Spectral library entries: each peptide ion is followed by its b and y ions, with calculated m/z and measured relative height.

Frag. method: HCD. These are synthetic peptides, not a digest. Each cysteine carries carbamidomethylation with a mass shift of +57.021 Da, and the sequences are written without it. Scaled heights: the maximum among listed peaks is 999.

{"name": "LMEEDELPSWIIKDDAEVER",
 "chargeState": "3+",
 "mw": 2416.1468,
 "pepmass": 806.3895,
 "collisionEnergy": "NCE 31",
 "ions": [[175.12, 235, "y_1"], [202.12, 24, "y_3^2+"], [245.13, 395, "b_2"], [302.16, 62, "y_5^2+"], [304.16, 4, "y_2"], [374.17, 96, "b_3"], [403.23, 60, "y_3"], [481.23, 54, "y_8^2+"], [503.22, 8, "b_4"], [532.27, 49, "y_4"], [537.77, 81, "y_9^2+"], [594.32, 111, "y_10^2+"], [603.31, 75, "y_5"], [618.24, 5, "b_5"], [687.36, 45, "y_11^2+"], [718.34, 122, "y_6"], [730.87, 49, "y_12^2+"], [747.29, 12, "b_6"], [779.40, 999, "y_13^2+"], [792.90, 16, "b_13^2+"], [833.36, 103, "y_7"], [835.94, 274, "y_14^2+"], [850.42, 45, "b_14^2+"], [900.46, 64, "y_15^2+"], [957.98, 231, "y_16^2+"], [961.46, 176, "y_8"], [1022.50, 83, "y_17^2+"], [1044.46, 20, "b_9"], [1057.50, 29, "b_18^2+"], [1074.54, 191, "y_9"], [1087.02, 77, "y_18^2+"], [1152.54, 64, "y_19^2+"], [1187.63, 191, "y_10"], [1230.53, 10, "b_10"], [1373.71, 31, "y_11"], [1557.79, 111, "y_13"]]}

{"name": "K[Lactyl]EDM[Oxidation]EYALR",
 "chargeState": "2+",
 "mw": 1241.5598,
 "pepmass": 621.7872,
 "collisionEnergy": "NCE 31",
 "ions": [[175.12, 999, "y_1"], [288.20, 255, "y_2"], [326.18, 2, "y_5^2+"], [330.17, 562, "b_2"], [359.24, 470, "y_3"], [399.69, 12, "y_6^2+"], [442.67, 10, "b_6^2+"], [445.19, 423, "b_3"], [457.21, 9, "y_7^2+"], [478.19, 7, "b_7^2+"], [522.30, 547, "y_4"], [592.23, 55, "b_4"], [651.35, 340, "y_5"], [721.27, 67, "b_5"], [798.38, 264, "y_6"], [884.33, 12, "b_6"], [913.41, 912, "y_7"], [955.37, 3, "b_7"], [1042.45, 545, "y_8"], [1068.46, 4, "b_8"]]}

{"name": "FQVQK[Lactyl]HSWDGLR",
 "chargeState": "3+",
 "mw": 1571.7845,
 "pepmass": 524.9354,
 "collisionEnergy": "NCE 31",
 "ions": [[175.12, 999, "y_1"], [276.13, 290, "b_2"], [288.20, 4, "y_2"], [345.22, 253, "y_3"], [352.19, 2, "b_5^2+"], [375.20, 7, "b_3"], [435.71, 95, "y_7^2+"], [460.25, 82, "y_4"], [464.24, 18, "b_7^2+"], [535.77, 50, "y_8^2+"], [599.80, 99, "y_9^2+"], [643.30, 3, "b_10^2+"], [646.33, 93, "y_5"], [649.34, 309, "y_10^2+"], [713.37, 34, "y_11^2+"], [733.36, 269, "y_6"], [870.42, 167, "y_7"], [1070.54, 61, "y_8"], [1113.55, 6, "b_8"], [1198.60, 4, "y_9"]]}

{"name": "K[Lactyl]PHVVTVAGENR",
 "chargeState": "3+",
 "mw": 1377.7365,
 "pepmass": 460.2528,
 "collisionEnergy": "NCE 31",
 "ions": [[175.12, 289, "y_1"], [267.66, 85, "b_4^2+"], [273.64, 47, "y_5^2+"], [289.16, 251, "y_2"], [298.18, 34, "b_2"], [317.19, 56, "b_5^2+"], [367.71, 114, "b_6^2+"], [373.69, 17, "y_7^2+"], [418.20, 59, "y_3"], [435.24, 132, "b_3"], [452.77, 10, "b_8^2+"], [475.23, 619, "y_4"], [534.30, 211, "b_4"], [546.26, 999, "y_5"], [633.37, 165, "b_5"], [645.33, 164, "y_6"], [734.42, 267, "b_6"], [746.38, 40, "y_7"], [833.49, 107, "b_7"], [845.45, 17, "y_8"], [904.53, 16, "b_8"], [944.52, 14, "y_9"]]}

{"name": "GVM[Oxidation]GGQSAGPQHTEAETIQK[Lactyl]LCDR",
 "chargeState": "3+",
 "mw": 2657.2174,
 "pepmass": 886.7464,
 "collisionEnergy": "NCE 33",
 "ions": [[157.10, 616, "b_2"], [175.12, 999, "y_1"], [290.15, 143, "y_2"], [304.13, 516, "b_3"], [361.15, 85, "b_4"], [418.18, 87, "b_5"], [546.23, 131, "b_6"], [704.30, 61, "b_8"], [977.97, 329, "y_16^2+"], [1048.49, 234, "b_20^2+"], [1149.54, 128, "y_20^2+"], [1178.05, 348, "y_21^2+"]]}

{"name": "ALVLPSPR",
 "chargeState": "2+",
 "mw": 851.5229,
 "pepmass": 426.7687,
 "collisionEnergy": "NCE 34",
 "ions": [[175.12, 203, "y_1"], [185.13, 741, "b_2"], [228.63, 126, "y_4^2+"], [272.17, 80, "y_2"], [284.20, 177, "b_3"], [359.20, 61, "y_3"], [456.26, 999, "y_4"], [569.34, 399, "y_5"], [668.41, 467, "y_6"]]}

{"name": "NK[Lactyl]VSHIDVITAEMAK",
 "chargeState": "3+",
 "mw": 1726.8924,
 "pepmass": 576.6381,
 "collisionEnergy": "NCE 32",
 "ions": [[147.11, 286, "y_1"], [218.15, 294, "y_2"], [315.17, 774, "b_2"], [319.67, 85, "b_5^2+"], [325.66, 31, "y_6^2+"], [349.19, 269, "y_3"], [376.21, 14, "b_6^2+"], [382.20, 36, "y_7^2+"], [414.23, 126, "b_3"], [431.74, 12, "y_8^2+"], [433.72, 349, "b_7^2+"], [478.23, 197, "y_4"], [483.26, 116, "b_8^2+"], [489.25, 17, "y_9^2+"], [501.27, 49, "b_4"], [539.80, 9, "b_9^2+"], [549.27, 375, "y_5"], [590.32, 22, "b_10^2+"], [614.32, 256, "y_11^2+"], [638.33, 193, "b_5"], [650.32, 999, "y_6"], [657.84, 235, "y_12^2+"], [690.36, 15, "b_12^2+"], [707.37, 241, "y_13^2+"], [751.41, 47, "b_6"], [763.40, 370, "y_7"], [807.43, 147, "y_14^2+"], [862.47, 136, "y_8"], [866.44, 217, "b_7"], [965.51, 288, "b_8"], [977.50, 411, "y_9"], [1078.59, 54, "b_9"], [1090.58, 190, "y_10"], [1179.64, 8, "b_10"], [1227.64, 14, "y_11"], [1250.67, 2, "b_11"], [1314.67, 7, "y_12"]]}

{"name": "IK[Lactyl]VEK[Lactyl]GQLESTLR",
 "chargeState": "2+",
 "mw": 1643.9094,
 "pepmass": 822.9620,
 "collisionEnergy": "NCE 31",
 "ions": [[175.12, 280, "y_1"], [288.20, 95, "y_2"], [314.21, 999, "b_2"], [389.25, 60, "y_3"], [400.23, 15, "b_6^2+"], [413.28, 294, "b_3"], [476.28, 229, "y_4"], [542.32, 96, "b_4"], [552.31, 45, "y_9^2+"], [605.33, 143, "y_5"], [666.36, 94, "y_11^2+"], [718.41, 97, "y_6"], [735.91, 3, "b_12^2+"], [742.43, 42, "b_5"], [766.42, 62, "y_12^2+"], [799.46, 6, "b_6"], [846.47, 79, "y_7"], [903.49, 670, "y_8"], [927.51, 76, "b_7"], [1040.60, 21, "b_8"], [1103.61, 339, "y_9"], [1232.65, 677, "y_10"], [1331.72, 905, "y_11"]]}

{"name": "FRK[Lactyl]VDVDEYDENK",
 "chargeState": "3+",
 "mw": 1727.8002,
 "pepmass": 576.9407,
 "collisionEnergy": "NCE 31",
 "ions": [[147.11, 204, "y_1"], [252.65, 51, "b_3^2+"], [261.16, 334, "y_2"], [302.18, 34, "b_4^2+"], [304.18, 67, "b_2"], [334.65, 63, "y_5^2+"], [359.70, 372, "b_5^2+"], [390.20, 159, "y_3"], [399.17, 3, "y_6^2+"], [409.23, 64, "b_6^2+"], [466.75, 70, "b_7^2+"], [504.29, 131, "b_3"], [505.23, 359, "y_4"], [531.27, 27, "b_8^2+"], [603.36, 245, "b_4"], [613.26, 3, "y_10^2+"], [668.29, 528, "y_5"], [718.39, 999, "b_5"], [734.83, 1, "b_11^2+"], [797.33, 264, "y_6"], [817.46, 174, "b_6"], [912.36, 385, "y_7"], [932.48, 242, "b_7"], [1011.43, 37, "y_8"], [1061.53, 120, "b_8"], [1126.45, 44, "y_9"], [1224.59, 3, "b_9"]]}

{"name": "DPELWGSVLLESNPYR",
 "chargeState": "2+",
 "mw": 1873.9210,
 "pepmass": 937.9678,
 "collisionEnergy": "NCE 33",
 "ions": [[175.12, 90, "y_1"], [213.09, 247, "b_2"], [338.18, 5, "y_2"], [342.13, 999, "b_3"], [435.24, 115, "y_3"], [455.21, 274, "b_4"], [549.28, 51, "y_4"], [636.31, 198, "y_5"], [641.29, 95, "b_5"], [698.31, 48, "b_6"], [765.35, 171, "y_6"], [767.41, 4, "y_13^2+"], [785.35, 26, "b_7"], [878.44, 209, "y_7"], [880.45, 20, "y_15^2+"], [884.41, 14, "b_8"], [991.52, 315, "y_8"], [997.50, 14, "b_9"], [1090.59, 149, "y_9"], [1177.62, 191, "y_10"], [1234.64, 845, "y_11"], [1420.72, 636, "y_12"], [1533.81, 103, "y_13"], [1662.85, 27, "y_14"]]}

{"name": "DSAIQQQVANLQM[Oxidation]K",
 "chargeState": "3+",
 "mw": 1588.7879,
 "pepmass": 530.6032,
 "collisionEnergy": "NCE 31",
 "ions": [[147.11, 999, "y_1"], [203.07, 356, "b_2"], [274.10, 737, "b_3"], [294.15, 407, "y_2"], [325.17, 66, "y_5^2+"], [360.69, 67, "y_6^2+"], [387.19, 682, "b_4"], [422.21, 230, "y_3"], [474.25, 233, "y_8^2+"], [515.25, 82, "b_5"], [535.29, 225, "y_4"], [643.30, 135, "b_6"], [649.33, 300, "y_5"], [720.37, 679, "y_6"], [771.36, 116, "b_7"], [819.44, 223, "y_7"], [870.43, 78, "b_8"], [947.50, 687, "y_8"], [1055.51, 10, "b_10"], [1075.56, 28, "y_9"]]}

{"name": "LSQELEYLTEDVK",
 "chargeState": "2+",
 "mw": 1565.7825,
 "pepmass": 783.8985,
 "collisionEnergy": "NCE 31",
 "ions": [[147.11, 450, "y_1"], [201.12, 433, "b_2"], [246.18, 693, "y_2"], [329.18, 222, "b_3"], [361.21, 403, "y_3"], [434.23, 29, "y_7^2+"], [458.22, 484, "b_4"], [490.25, 298, "y_4"], [555.29, 57, "y_9^2+"], [571.31, 103, "b_5"], [591.30, 819, "y_5"], [619.81, 12, "y_10^2+"], [683.84, 5, "y_11^2+"], [700.35, 75, "b_6"], [704.38, 588, "y_6"], [863.41, 109, "b_7"], [867.45, 999, "y_7"], [976.50, 40, "b_8"], [996.49, 929, "y_8"], [1109.57, 754, "y_9"], [1238.62, 452, "y_10"], [1321.62, 37, "b_11"], [1366.67, 133, "y_11"], [1453.71, 106, "y_12"]]}

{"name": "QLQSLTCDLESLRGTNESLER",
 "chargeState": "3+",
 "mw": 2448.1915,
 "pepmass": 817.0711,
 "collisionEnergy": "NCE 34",
 "ions": [[175.12, 377, "y_1"], [242.15, 35, "b_2"], [504.28, 26, "y_4"], [587.81, 110, "y_10^2+"], [848.41, 31, "y_7"], [905.43, 96, "y_8"], [946.43, 28, "b_8"], [1174.62, 999, "y_10"], [1275.59, 215, "b_11"]]}

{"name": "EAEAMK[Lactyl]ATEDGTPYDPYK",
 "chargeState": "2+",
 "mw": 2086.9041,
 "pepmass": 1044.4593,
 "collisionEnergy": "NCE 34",
 "ions": [[147.11, 293, "y_1"], [201.09, 333, "b_2"], [310.18, 183, "y_2"], [330.13, 198, "b_3"], [401.17, 104, "b_4"], [407.23, 999, "y_3"], [522.26, 163, "y_4"], [532.21, 40, "b_5"], [782.37, 660, "y_6"], [940.44, 217, "y_8"], [1055.47, 83, "y_9"], [1184.51, 74, "y_10"], [1285.56, 215, "y_11"], [1356.60, 191, "y_12"], [1556.71, 74, "y_13"]]}